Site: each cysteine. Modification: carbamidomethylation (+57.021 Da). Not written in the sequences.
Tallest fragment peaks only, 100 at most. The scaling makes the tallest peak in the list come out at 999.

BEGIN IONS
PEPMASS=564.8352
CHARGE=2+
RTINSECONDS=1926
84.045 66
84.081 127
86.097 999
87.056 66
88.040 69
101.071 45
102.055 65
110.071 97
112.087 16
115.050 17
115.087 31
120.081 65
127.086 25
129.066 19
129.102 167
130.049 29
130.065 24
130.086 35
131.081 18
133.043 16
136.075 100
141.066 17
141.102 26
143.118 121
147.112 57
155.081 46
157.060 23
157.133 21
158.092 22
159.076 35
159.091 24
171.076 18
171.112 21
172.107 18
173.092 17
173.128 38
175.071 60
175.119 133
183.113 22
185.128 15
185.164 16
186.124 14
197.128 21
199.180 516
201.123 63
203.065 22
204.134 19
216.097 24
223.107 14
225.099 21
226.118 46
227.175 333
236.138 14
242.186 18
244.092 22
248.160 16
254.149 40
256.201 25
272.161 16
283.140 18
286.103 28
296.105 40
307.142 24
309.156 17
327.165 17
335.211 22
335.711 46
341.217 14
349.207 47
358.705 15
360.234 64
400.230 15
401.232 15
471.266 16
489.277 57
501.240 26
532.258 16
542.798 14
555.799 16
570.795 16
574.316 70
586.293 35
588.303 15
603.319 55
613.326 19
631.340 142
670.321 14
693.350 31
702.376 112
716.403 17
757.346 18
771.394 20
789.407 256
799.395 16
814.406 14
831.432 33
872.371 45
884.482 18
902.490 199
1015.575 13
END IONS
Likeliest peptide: LLLSAGPQTTK
P(correct): 0.99
Chemical formula: C50H89N13O16
Calculated mass: 1127.6550 Da
From protein: NAD(P) transhydrogenase, mitochondrial (PHATRDRAFT_23552, B7GC36)
Location: 383-393
Observed mass: 1127.656 Da
Stretches of unproven order: P7-Q8
Ions assigned:
mz,ion
84.045,immonium Q-NH3
84.081,immonium K-NH3
86.097,immonium L/I
101.071,immonium Q
127.086,int GP-CO
129.066,int AG
129.102,y1-H2O
130.086,y1-NH3
131.081,int SA-CO
141.066,int SA-H2O
147.112,y1
155.081,int GP
159.076,int SA
173.128,int LS-CO
183.113,int LS-H2O
199.180,a2
201.123,int LS
216.097,int SAG
226.118,int PQ
227.175,b2
248.160,y2
254.149,int LSA-H2O
272.161,int LSA
283.140,int GPQ
309.156,int PQT-H2O
327.165,int PQT
349.207,y3
574.316,y5
613.326,y6-H2O
631.340,y6
702.376,y7
771.394,y8-H2O
789.407,y8
884.482,y9-H2O
902.490,y9
1015.575,y10

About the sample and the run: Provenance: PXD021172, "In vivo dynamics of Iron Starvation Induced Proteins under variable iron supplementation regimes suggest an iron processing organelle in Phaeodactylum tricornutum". The sample was obtained from Phaeodactylum tricornutum. Experimental condition: material: cells. The proteins underwent trypsin digestion. The measurements were made on Q Exactive Plus.